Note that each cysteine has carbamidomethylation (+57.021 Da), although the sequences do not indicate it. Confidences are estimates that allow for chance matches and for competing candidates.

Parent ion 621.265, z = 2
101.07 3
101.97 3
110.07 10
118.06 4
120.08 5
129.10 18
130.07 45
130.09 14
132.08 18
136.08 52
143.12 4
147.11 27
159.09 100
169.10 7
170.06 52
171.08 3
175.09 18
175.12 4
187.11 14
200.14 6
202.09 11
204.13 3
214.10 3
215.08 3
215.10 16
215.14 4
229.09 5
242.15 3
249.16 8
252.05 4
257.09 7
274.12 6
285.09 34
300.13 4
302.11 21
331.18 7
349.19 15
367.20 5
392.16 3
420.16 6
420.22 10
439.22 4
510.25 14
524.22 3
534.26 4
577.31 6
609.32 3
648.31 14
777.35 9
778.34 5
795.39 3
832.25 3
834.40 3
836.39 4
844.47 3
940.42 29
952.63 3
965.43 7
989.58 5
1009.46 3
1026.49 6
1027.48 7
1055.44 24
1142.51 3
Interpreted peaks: 129.10 y1-H2O, 130.09 y1-NH3, 136.08 imm(Y), 147.11 y1, 159.09 imm(W), 229.09 internal NN, 274.12 a2, 300.13 internal NNA, 302.11 b2, 331.18 y2-H2O, 349.19 y2, 420.22 y3, 534.26 y4, 648.31 y5, 777.35 y6, 940.42 y7, 1055.44 y8
Suggested sequence: WDYENNAW[Oxidation]K
ID confidence: 90%
Could also be: none
Theoretical neutral mass: 1240.5149 Da | Explained intensity: 48% | Protein match: Cytochrome c oxidase subunit 4 (cox4i1, Q6TNV0) | Location: 160-168 | Protein's organism: Danio rerio | Observed mass: 1240.515 Da | Order not shown by the fragments: none

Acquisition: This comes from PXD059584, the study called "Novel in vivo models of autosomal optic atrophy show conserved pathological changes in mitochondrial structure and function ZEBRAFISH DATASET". The sample analysed here came from Danio rerio. The sample: material: larval heads. The protein sample was treated with trypsin for digestion. Mass spectrometer: Q Exactive. Peaks come from MaxQuant's processed lists, in which most multiply charged fragments are given as 1+.